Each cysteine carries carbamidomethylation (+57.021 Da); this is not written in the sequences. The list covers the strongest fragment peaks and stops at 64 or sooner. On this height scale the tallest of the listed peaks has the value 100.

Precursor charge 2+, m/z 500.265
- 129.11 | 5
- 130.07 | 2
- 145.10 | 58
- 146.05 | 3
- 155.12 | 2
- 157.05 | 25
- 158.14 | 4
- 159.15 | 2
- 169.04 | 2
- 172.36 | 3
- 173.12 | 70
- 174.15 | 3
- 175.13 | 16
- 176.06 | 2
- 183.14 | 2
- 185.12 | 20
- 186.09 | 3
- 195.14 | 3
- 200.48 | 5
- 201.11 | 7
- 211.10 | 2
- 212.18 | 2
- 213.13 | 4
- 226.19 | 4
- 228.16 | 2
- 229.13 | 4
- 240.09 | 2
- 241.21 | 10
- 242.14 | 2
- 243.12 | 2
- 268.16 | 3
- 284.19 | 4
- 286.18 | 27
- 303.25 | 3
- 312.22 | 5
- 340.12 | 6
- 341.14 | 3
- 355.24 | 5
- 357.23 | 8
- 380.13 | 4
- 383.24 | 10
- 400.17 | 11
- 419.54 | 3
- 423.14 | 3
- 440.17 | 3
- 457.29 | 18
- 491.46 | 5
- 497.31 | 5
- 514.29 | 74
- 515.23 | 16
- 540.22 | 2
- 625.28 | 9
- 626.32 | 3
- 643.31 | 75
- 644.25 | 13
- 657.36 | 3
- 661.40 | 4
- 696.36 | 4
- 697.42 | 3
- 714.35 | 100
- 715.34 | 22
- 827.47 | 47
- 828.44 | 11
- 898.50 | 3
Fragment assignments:
m/z 145.10: a2
m/z 155.12: b2-H2O
m/z 157.05: y1-H2O
m/z 173.12: b2
m/z 175.13: y1
m/z 228.16: y2-H2O
m/z 268.16: b3-H2O
m/z 286.18: b3
m/z 303.25: y3
m/z 357.23: b4
m/z 383.24: y4-NH3
m/z 400.17: y4
m/z 457.29: y5
m/z 497.31: y6-NH3
m/z 514.29: y6
m/z 515.23: y6 isotope
m/z 625.28: y7-H2O
m/z 643.31: y7
m/z 644.25: y7 isotope
m/z 696.36: y8-H2O
m/z 714.35: y8
m/z 715.34: y8 isotope
m/z 827.47: y9
m/z 828.44: y9 isotope
m/z 898.50: y10
Best candidate: TALAEGGPGAR (confidence 0.99)
Elemental formula: C41H70N14O15
Calculated monoisotopic mass: 998.5145 Da
Backbone bonds with an ion: 9 of 10
Source protein: Mycothiol acetyltransferase (mshD, A4ZHT6)
Position in protein: 95-105
Measured neutral mass: 998.515 Da

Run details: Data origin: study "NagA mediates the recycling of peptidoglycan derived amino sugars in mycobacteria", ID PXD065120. This sample is of Mycolicibacterium smegmatis origin. Sample details: material: whole cells; medium: Middlebrook 7H9; time: mid-exponential phase (OD600 0.8); genotype: nagA deletion mutant. Protease used: trypsin. Analysis was carried out on Orbitrap Fusion. Fragments were measured at unit resolution, so match them within 0.5 m/z.